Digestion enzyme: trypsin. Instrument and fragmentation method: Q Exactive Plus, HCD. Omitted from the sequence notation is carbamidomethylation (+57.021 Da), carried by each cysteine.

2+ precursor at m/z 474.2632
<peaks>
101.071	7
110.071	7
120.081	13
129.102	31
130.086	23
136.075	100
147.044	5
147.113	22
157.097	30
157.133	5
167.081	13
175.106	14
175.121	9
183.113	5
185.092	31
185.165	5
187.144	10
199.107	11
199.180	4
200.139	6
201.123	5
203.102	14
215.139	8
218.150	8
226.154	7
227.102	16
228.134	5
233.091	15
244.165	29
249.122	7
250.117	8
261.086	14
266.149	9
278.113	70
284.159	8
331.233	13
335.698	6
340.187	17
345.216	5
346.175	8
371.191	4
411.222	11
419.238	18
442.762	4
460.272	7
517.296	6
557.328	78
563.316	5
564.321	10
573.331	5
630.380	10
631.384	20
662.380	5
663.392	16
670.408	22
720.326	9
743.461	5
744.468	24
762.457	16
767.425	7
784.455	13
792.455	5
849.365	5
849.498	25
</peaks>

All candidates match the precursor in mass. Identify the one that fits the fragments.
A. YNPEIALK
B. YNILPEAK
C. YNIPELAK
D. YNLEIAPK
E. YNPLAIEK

YNIPELAK, candidate C. Looking at matched b and y ions, we get 5 for A, 6 for B, 8 for C, 6 for D and 5 for E.

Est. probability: 0.99
Peaks accounted for:
y(1)-18 129.102
y(1)-17 130.086
Y immonium 136.075
y(1) 147.113
internal PE-28 199.107
y(2)-18 200.139
y(2)-17 201.123
y(2) 218.150
internal PE 227.102
internal NI 228.134
a(2) 250.117
b(2)-17 261.086
b(2) 278.113
y(3) 331.233
internal IPE 340.187
internal PELA 411.222
y(4) 460.272
y(5) 557.328
y(6) 670.408
y(7)-17 767.425
y(7) 784.455